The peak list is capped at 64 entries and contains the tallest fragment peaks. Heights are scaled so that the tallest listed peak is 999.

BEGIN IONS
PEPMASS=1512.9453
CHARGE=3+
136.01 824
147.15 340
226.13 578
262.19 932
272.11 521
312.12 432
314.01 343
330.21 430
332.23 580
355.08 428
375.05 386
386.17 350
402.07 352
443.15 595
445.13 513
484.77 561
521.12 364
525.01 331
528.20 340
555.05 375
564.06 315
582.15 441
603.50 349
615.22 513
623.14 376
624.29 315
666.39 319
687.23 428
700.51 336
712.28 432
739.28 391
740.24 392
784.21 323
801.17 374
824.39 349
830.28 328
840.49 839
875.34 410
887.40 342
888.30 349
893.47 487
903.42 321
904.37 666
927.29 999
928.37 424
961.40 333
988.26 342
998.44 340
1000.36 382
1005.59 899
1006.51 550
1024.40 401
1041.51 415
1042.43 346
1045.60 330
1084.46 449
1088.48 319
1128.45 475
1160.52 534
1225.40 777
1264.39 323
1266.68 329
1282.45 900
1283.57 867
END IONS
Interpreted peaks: nothing assigned
Match: no reliable match
Measured neutral mass: 4535.814 Da

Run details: The sample material stems from Mus musculus. MS instrument: Orbitrap Fusion Lumos. Fragment m/z values are accurate only to about 0.5.